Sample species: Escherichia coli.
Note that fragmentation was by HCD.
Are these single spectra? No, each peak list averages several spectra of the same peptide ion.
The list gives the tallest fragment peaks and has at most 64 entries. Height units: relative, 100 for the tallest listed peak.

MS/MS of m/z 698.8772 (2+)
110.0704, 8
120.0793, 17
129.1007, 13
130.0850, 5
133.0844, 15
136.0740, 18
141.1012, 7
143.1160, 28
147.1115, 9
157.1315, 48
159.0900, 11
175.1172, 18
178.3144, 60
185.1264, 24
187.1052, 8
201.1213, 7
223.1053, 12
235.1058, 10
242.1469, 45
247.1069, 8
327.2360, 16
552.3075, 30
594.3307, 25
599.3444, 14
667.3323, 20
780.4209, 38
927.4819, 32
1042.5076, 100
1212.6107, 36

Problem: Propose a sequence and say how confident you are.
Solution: AIGIN[Deamidated]FIDTYIR - 99%

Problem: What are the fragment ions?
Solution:
mz,ion
175.1172,y1
552.3075,y4
667.3323,y5
780.4209,y6
927.4819,y7
1042.5076,y8
1212.6107,y10
185.1264,b2
242.1469,b3
157.1315,a2
120.0793,F immonium
136.0740,Y immonium

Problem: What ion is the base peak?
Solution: m/z 1042.5076 is labelled y8, which refers to the last 8 residues (NFIDTYIR), charge 1+.

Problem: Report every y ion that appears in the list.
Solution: y1, y4, y5, y6, y7, y8 and y10.

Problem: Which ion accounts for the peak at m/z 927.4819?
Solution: The signal at m/z 927.4819 corresponds to y7, namely the last 7 residues (FIDTYIR), charge 1+.